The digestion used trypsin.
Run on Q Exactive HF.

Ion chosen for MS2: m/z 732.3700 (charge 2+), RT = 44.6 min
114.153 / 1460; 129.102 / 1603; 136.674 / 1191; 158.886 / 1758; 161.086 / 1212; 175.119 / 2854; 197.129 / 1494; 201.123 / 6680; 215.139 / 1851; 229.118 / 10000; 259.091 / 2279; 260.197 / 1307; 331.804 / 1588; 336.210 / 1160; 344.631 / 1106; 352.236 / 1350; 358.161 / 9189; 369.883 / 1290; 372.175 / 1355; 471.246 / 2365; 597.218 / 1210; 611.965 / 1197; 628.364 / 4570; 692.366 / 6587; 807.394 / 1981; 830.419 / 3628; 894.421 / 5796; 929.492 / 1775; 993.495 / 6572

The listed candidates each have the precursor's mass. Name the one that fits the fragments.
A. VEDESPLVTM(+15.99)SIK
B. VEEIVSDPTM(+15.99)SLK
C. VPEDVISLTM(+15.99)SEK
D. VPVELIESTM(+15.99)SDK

It is B, VEEIVSDPTM(+15.99)SLK. b and y ion matches: 2 for A, 8 for B, 1 for C and 1 for D.

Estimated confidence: 0.99
Matched peaks: 229.118 b2; 358.161 b3; 201.123 a2; 692.366 y6; 993.495 y9; 894.421 y8; 628.364 y6-CH4SO; 471.246 b4; 259.091 internal-EE; 807.394 y7; 929.492 y9-CH4SO; 129.102 y1-H2O; 372.175 internal-EEI; 260.197 y2